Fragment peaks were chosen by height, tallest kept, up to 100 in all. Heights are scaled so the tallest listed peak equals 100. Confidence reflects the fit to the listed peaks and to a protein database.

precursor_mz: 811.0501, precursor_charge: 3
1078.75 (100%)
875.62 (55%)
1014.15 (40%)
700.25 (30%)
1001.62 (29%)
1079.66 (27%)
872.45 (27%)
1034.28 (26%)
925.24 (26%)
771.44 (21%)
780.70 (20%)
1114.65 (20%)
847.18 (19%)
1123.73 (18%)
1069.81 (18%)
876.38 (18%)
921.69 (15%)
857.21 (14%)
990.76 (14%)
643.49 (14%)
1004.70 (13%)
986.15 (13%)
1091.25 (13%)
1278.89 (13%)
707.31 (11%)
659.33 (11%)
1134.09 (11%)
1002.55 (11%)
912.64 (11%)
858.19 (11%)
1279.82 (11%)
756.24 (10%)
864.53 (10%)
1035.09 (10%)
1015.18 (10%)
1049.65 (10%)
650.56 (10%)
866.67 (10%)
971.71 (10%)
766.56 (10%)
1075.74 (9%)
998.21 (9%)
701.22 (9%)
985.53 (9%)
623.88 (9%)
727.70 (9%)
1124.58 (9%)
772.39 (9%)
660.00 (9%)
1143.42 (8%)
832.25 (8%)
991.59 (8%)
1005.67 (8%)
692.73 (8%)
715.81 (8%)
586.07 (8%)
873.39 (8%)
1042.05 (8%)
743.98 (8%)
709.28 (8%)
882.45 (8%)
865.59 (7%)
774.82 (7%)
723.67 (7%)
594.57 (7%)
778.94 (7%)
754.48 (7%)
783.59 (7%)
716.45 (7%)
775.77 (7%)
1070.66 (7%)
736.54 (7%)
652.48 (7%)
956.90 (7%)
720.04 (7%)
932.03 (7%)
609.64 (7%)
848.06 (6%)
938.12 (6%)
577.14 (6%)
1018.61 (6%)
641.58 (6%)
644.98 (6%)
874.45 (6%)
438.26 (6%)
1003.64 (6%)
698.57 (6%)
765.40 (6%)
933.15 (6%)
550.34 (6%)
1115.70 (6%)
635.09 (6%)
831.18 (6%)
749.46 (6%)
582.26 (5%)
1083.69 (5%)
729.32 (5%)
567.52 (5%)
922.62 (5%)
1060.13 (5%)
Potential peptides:
  FQEGQEEERLALETAMMYGAK (0.99)
Modified residues: none | Molecular formula: C104H163N27O36S2 | Bonds covered: 14 of 20 | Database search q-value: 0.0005
Peak assignments: {"1078.75": "y19(2+)", "1014.15": "y18(2+)", "700.25": "y6", "1001.62": "y9", "872.45": "y8", "771.44": "y7", "780.70": "b13(2+)", "1114.65": "y10", "921.69": "y16(2+)", "857.21": "y15(2+)", "659.33": "b11(2+)", "1002.55": "y9 isotope", "866.67": "b15(2+)", "701.22": "y6 isotope", "985.53": "y17(2+)", "623.88": "b10(2+)", "772.39": "y7 isotope", "1143.42": "b20(2+)", "873.39": "y8 isotope", "932.03": "b16(2+)", "438.26": "y4", "1115.70": "y10 isotope"}

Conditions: Proteolytic enzyme: trypsin. Acquisition details: instrument LTQ Orbitrap Velos, fragmentation CID. The fragment scans are low resolution (about ±0.5 m/z).